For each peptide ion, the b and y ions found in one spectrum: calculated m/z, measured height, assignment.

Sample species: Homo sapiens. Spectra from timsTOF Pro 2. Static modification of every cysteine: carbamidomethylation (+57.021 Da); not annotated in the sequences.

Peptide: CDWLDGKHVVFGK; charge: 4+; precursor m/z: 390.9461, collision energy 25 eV
275.173   70% (y5++); 276.065   100% (b2); 343.703   60% (y6++); 351.203   66% (y3); 462.144   45% (b3);
493.775   68% (y9++); 643.356   83% (y11++); 686.398   83% (y6)

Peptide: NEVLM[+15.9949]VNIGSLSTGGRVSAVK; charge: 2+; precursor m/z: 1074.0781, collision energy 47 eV
603.281   56% (b5); 702.349   66% (b6); 773.463   32% (y8); 929.476   38% (b8); 961.543   47% (y10);
1073.530   100% (b10); 1074.627   58% (y11); 1161.659   32% (y12); 1218.680   28% (y13); 1445.807   38% (y15)

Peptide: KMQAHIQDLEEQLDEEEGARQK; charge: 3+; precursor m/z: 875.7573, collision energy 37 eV
431.272   35% (y3); 473.733   69% (y8++); 502.310   35% (y4); 533.279   100% (b9++); 559.331   86% (y5);
688.374   47% (y6); 904.928   83% (b15++); 946.459   52% (y8); 952.467   49% (b8); 1015.487   73% (y17++);
1061.486   62% (y9); 1119.535   52% (y19++); 1174.570   16% (y10); 1183.565   52% (y20++)

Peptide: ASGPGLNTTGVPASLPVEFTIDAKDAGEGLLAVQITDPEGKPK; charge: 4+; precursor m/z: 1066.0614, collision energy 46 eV
244.166   88% (y2); 328.192   82% (y6++); 370.172   58% (b5); 483.256   19% (b6); 556.801   6% (y10++);
597.299   76% (b7); 606.335   59% (y11++); 641.854   100% (y12++); 655.377   82% (y6); 698.347   86% (b8);
770.404   20% (y7); 799.394   54% (b9); 856.416   58% (b10); 871.452   71% (y8); 876.481   75% (y17++);
911.999   35% (y18++); 955.484   51% (b11); 969.513   59% (y19++); 984.536   91% (y9); 1069.079   48% (y21++);
1112.595   48% (y10); 1126.592   58% (y22++); 1211.663   34% (y11); 1255.642   52% (b26++); 1282.700   36% (y12);
1307.192   45% (y25++); 1323.690   51% (b15); 1371.714   60% (y26++); 1377.185   61% (b29++); 1469.774   68% (y28++)

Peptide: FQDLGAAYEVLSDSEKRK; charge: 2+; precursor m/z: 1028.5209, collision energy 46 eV
561.267   100% (b5); 647.383   95% (y5); 703.341   88% (b7); 962.527   39% (y8); 995.447   32% (b9);
1061.595   59% (y9); 1190.638   86% (y10); 1353.701   55% (y11)

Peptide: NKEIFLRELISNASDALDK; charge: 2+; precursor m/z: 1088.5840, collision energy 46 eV
446.261   54% (y4); 901.525   100% (b7); 920.432   55% (y9); 1143.652   48% (b9); 1615.880   34% (b14)

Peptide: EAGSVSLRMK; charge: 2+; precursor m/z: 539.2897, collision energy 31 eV
258.108   16% (b3); 345.140   12% (b4); 434.254   25% (y3); 444.209   13% (b5); 547.338   52% (y4);
634.370   100% (y5); 733.439   36% (y6); 800.426   15% (b8); 820.471   11% (y7); 877.492   56% (y8);
931.467   12% (b9); 948.530   1% (y9)

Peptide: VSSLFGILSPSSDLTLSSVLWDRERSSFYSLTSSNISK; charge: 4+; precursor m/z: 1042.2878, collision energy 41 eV
387.224   100% (b4); 534.292   96% (b5); 591.314   78% (b6); 704.398   84% (b7); 817.482   83% (b8);
849.468   7% (y8); 904.514   47% (b9); 936.500   47% (y9); 1099.563   17% (y10); 1333.663   30% (y12)

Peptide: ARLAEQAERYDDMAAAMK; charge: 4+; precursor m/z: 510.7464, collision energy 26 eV
271.158   47% (b5++); 278.153   37% (y2); 341.230   17% (b3); 349.190   51% (y3); 412.267   23% (b4);
420.228   52% (y4); 491.265   40% (y5); 508.215   11% (y9++); 541.309   17% (b5); 586.265   51% (y10++);
650.787   36% (y11++); 686.305   100% (y12++); 709.837   70% (b12++); 737.332   26% (y7); 750.334   26% (y13++);
775.357   29% (b13++); 869.448   44% (b8)

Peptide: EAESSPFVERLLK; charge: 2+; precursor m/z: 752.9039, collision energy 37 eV
330.130   17% (b3); 373.281   12% (y3); 417.162   16% (b4); 504.194   12% (b5); 529.382   2% (y4);
601.246   13% (b6); 658.425   26% (y5); 748.315   7% (b7); 757.493   20% (y6); 904.561   15% (y7);
976.426   2% (b9); 1001.614   100% (y8); 1088.646   20% (y9); 1132.527   17% (b10); 1175.678   27% (y10);
1245.611   19% (b11); 1304.721   12% (y11); 1358.695   12% (b12); 1375.758   10% (y12)

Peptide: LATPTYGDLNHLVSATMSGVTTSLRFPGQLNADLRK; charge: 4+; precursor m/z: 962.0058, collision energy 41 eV
286.176   54% (b3); 647.340   43% (b6); 648.833   54% (b12++); 698.367   57% (b13++); 704.361   44% (b7);
827.925   42% (b16++); 858.481   66% (y15++); 909.005   100% (y16++); 936.962   59% (b18++); 958.539   5% (y17++);
965.472   67% (b19++); 987.050   49% (y18++); 1030.566   74% (y19++); 1046.515   57% (b10); 1111.622   35% (y10);
1182.129   47% (y22++); 1275.179   40% (y24++); 1331.721   44% (y25++); 1367.697   37% (b26++)

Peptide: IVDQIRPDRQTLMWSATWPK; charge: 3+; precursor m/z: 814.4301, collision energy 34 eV
244.166   100% (y2); 430.245   44% (y3); 661.862   43% (b11++); 689.362   16% (y6); 752.890   72% (y12++);
783.925   42% (b13++); 875.441   28% (y7); 876.964   52% (b14++); 937.510   38% (b8); 955.999   40% (b16++);
993.523   39% (y16++); 1006.523   55% (b17++); 1099.562   74% (b18++); 1115.065   39% (y18++); 1348.672   43% (y11)